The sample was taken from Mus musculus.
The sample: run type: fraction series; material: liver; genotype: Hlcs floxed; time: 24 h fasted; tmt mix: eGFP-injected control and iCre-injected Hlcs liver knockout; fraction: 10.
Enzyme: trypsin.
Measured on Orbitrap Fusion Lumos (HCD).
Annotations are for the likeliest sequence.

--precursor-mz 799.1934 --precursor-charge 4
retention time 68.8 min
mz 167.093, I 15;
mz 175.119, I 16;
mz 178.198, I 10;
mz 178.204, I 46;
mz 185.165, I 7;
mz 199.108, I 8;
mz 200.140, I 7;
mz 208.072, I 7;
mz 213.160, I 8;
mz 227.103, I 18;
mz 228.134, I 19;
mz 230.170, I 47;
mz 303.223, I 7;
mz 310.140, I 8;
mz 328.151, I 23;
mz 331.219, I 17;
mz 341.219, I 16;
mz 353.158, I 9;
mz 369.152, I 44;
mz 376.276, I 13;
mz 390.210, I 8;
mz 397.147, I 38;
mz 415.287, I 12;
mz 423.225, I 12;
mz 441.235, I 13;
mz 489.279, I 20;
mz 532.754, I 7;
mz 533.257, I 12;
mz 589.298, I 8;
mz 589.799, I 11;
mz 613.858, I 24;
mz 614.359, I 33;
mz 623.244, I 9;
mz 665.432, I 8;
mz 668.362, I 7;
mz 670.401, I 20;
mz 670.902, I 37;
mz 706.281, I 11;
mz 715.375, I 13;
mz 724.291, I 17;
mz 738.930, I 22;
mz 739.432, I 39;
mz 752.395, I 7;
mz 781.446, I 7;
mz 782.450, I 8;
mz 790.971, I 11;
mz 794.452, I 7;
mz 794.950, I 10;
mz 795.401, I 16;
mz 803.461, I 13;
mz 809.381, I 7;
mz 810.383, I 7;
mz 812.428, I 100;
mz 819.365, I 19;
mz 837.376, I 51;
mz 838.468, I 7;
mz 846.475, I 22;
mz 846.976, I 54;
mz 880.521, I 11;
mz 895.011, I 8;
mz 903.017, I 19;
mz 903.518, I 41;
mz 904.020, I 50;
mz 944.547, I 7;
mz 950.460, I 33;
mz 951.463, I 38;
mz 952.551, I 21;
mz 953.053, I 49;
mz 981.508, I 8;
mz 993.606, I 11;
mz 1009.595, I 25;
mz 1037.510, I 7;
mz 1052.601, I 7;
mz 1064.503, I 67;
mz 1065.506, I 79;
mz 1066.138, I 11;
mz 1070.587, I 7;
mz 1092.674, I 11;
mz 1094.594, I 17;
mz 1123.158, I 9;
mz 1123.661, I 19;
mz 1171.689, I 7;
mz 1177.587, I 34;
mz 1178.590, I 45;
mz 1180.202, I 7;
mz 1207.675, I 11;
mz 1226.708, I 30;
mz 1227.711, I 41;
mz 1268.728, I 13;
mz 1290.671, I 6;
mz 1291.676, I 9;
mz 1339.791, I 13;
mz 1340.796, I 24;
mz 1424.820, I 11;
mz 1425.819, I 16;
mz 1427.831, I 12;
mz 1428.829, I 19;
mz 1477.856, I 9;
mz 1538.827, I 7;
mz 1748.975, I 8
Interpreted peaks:
- y1 +R, 175.119
- y3 +TN, 390.210
- y4 +V, 489.279
- y6 +PE, 715.375
- y7 +P, 812.428
- y9 +GK(+229.16), 1226.708
- y9^2+, 613.858
- y10 +L, 1339.791
- y10^2+, 670.401
- y11^2+ +H, 738.930
- y13^2+ +SQ, 846.475
- y14^2+ +L, 903.017
- y15^2+ +V, 952.551
- b4, 397.147
- b6 +PE, 623.244
- b7 +T, 724.291
- b8 +L, 837.376
- b9 +I, 950.460
- b10 +N, 1064.503
- b10^2+, 532.754
- b11 +L, 1177.587
- b11^2+, 589.298
- b12 +I, 1290.671
- y7-NH3, 795.401
- y12-NH3^2+, 794.452
- b7-H2O, 706.281
- b8-H2O, 819.365
- a4, 369.152
- a8, 809.381
- int. PET-H2O, 310.140
- int. PET, 328.151
- int. LIN, 341.219
- int. SQH, 353.158
- int. PPEV, 423.225
- int. PETL, 441.235
- int. HLGK(+229.16), 665.432
- int. PETLIN, 668.362
- tag ion, 230.170
- b11^2+ iso1, 589.799
- y9^2+ iso1, 614.359
- y12-NH3^2+ iso1, 794.950
- a8 iso1, 810.383
- b9 iso1, 951.463
- b10 iso1, 1065.506
- b11 iso1, 1178.590
- y9 iso1, 1227.711
- b12 iso1, 1291.676
Suggested sequence: DSGHPETLINLIVLSQHLGK(+229.16)PPEVTNR (almost certain)
Precursor mass error: -0.4 ppm
Matched intensity: 57%
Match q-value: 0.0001
Protein: Coatomer subunit epsilon (Cope, O89079)
Protein positions: 246-272
Protein's organism: Mus musculus